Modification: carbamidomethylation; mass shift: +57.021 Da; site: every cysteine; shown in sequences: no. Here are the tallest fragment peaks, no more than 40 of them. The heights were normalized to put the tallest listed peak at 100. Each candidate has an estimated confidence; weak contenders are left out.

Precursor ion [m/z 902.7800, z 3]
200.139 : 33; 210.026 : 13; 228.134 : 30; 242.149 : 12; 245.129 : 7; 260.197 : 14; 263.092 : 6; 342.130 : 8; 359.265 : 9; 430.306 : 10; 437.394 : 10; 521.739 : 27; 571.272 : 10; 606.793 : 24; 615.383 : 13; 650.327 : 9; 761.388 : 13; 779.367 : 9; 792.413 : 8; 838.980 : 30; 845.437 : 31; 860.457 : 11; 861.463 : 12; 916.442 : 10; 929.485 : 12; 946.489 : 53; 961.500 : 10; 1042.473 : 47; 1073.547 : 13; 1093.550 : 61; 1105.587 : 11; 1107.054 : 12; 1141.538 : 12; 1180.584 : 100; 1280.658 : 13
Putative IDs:
* NIQEELDEAVASGAVSFTDDGQAVLK (fairly high, 90%)
Molecular formula: C115H184N30O45; Monoisotopic mass: 2705.3032 Da; Intensity explained: 61%; Backbone bonds with an ion: 11 of 25; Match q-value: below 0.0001; Protein match: Probable coatomer subunit beta' (copb-2, Q20168); Protein positions: 835-860; Neutral mass: 2705.318 Da
Marked peaks:
- y11, 1180.584
- y10, 1093.550
- y9, 946.489
- b9, 1042.473
- a2, 200.139
- y8, 845.437
- b2, 228.134
- y2, 260.197
- y6, 615.383
- internal IQ, 242.149
- b10, 1141.538
- y4, 430.306
- y3, 359.265

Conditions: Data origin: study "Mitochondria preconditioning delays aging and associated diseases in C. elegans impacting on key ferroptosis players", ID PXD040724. The sample was taken from Caenorhabditis elegans. Conditions of this sample: material: whole worms; extract: tryptic digest of worm lysate. Digested with trypsin. The instrument used was Q Exactive.